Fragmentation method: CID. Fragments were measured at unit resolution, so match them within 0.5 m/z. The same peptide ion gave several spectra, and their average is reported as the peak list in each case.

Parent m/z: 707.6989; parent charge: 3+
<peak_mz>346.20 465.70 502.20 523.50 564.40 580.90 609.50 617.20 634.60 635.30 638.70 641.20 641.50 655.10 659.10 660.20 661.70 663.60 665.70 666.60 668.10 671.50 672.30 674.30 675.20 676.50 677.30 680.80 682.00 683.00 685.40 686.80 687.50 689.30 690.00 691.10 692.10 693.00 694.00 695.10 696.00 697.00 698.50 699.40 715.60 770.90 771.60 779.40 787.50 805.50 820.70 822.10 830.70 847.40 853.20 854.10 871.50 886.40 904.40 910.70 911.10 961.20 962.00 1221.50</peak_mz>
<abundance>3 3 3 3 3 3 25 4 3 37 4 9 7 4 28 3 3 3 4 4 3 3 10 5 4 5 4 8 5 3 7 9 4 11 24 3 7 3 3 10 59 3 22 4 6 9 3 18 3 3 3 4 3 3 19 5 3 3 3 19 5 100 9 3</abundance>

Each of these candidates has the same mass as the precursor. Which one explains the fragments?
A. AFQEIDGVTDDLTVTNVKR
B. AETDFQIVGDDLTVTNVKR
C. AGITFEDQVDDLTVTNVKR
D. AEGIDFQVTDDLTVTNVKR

Option B: AETDFQIVGDDLTVTNVKR. Matched ions (b and y): 6 for A, 15 for B, 6 for C and 6 for D.

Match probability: 0.99
Marked peaks: 961.20: y17^2+; 635.30: y17-H2O^3+; 659.10: y12^2+; 609.50: y11^2+; 698.50: y6-H2O; 910.70: y16^2+; 853.20: y15^2+; 779.40: y14^2+; 641.20: y17^3+; 770.90: y14-NH3^2+ or y14-H2O^2+; 715.60: y13^2+; 674.30: b6-H2O; 904.40: b8; 886.40: b8-H2O; 580.90: y10^2+; 805.50: b7; 564.40: b5; 523.50: y9^2+